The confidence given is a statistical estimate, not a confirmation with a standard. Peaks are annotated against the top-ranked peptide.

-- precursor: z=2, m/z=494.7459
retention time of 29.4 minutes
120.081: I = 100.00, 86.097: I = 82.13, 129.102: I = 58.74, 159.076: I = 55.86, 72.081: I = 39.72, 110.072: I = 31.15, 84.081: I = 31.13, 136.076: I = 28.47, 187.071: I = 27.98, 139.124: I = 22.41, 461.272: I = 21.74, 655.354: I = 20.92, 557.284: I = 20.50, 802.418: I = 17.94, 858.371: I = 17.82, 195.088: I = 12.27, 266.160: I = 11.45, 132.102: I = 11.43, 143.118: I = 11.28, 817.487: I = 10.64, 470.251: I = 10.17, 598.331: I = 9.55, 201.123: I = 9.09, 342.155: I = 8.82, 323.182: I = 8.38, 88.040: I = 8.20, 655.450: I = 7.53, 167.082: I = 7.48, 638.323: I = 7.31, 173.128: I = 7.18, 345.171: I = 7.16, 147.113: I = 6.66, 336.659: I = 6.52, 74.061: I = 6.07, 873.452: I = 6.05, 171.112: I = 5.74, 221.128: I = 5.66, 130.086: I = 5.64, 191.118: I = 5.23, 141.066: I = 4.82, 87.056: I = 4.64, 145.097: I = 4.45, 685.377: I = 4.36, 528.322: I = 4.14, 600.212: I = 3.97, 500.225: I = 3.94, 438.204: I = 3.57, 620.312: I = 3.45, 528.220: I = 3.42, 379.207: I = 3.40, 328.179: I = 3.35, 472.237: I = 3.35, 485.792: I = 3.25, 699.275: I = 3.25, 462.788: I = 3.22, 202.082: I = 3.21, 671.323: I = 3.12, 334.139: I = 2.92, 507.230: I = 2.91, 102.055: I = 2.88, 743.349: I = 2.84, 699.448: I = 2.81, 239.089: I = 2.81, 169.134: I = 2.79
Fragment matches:
132.102 y1 +I
461.272 y4 +KSN
598.331 y5 +H
655.354 y6 +G
328.179 y6^2
802.418 y7 +F
873.452 y8 +A
187.071 b2 +DA
334.139 b3 +F
528.220 b5 +GH
743.349 b7 +KS
638.323 y6-17
88.040 a1
159.076 a2
500.225 a5
195.088 internal GH
202.082 internal SN
266.160 internal HK
323.182 internal GHK
342.155 internal FGH
470.251 internal FGHK
84.081 K-17 immonium
86.097 L/I immonium
87.056 N immonium
110.072 H immonium
120.081 F immonium
Proposed sequence: DAFGHKSNI
P(correct): 99%
Modified residues: none; Molecular formula: C43H65N13O14; Theoretical neutral mass: 987.4774 Da; Mass error: -0.1 ppm; Share of listed intensity explained: 59%; Bond coverage: 7 of 8; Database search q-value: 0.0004; Protein: Cyclin-dependent kinase 7 (CDK7, P50613); Taxon: Homo sapiens; Precursor neutral mass: 987.477 Da; Residues the ladder does not order: K6-S7

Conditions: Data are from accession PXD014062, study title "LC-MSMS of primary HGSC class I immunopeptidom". Sample origin: Homo sapiens. Sample conditions: material: ovarian tumor tissue; clinical group: high-grade serous ovarian carcinoma; extract: MHC class I immunoprecipitated peptides (W6/32). Proteolytic digestion was not part of the sample preparation. Measured on Q Exactive HF.